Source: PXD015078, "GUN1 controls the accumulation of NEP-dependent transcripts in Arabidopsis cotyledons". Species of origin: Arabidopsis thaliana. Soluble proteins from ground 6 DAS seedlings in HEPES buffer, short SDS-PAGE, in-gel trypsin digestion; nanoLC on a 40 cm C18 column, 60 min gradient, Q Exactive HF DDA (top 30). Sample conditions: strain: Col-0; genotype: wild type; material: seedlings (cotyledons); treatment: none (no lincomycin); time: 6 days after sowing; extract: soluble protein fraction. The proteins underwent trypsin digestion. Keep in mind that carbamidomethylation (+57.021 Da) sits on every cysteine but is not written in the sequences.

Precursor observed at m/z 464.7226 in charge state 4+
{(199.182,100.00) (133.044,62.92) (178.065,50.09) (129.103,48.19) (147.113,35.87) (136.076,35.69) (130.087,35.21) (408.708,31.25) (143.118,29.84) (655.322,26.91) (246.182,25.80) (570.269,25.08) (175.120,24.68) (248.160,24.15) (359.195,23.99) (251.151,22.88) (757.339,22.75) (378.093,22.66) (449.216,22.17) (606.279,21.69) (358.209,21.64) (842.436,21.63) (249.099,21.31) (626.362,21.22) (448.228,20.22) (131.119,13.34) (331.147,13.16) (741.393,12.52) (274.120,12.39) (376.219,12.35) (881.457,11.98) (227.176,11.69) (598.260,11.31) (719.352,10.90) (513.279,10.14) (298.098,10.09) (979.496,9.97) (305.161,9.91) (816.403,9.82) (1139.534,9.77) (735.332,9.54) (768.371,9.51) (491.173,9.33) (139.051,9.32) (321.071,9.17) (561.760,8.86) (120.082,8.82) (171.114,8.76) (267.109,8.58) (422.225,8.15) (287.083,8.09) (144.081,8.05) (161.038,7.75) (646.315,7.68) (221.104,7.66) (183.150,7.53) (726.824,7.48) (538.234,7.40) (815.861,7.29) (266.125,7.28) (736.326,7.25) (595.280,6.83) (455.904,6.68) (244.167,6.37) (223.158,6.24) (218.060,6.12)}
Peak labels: y1 = 147.113, y2 = 248.160, y3 = 376.219, y4 = 513.279, y5 = 626.362, y6 = 741.393, y7 = 842.436, y8 = 979.496, y9 = 1139.534, y9^2 = 570.269, y11^2 = 655.322, y12^2 = 735.332, b2 = 227.176, y1-18 = 129.103, y1-17 = 130.087, y3-18 = 358.209, y3-17 = 359.195, y9-17^2 = 561.760, y11-18^2 = 646.315, y12-17^2 = 726.824, a2 = 199.182, int CCG = 378.093, int ICCG = 491.173, C(cam) immonium = 133.044
Proposed sequence: IICCGICHTDLHQTK (prob. 99%)
Mods: only the fixed ones | Precursor mass error: +4.0 ppm | Explained intensity: 49% | Bonds covered: 12 of 14 | Protein match: Cinnamyl alcohol dehydrogenase 5 (CAD5, O49482) | Protein positions: 41-55 | Stretches of unproven order: G5-I6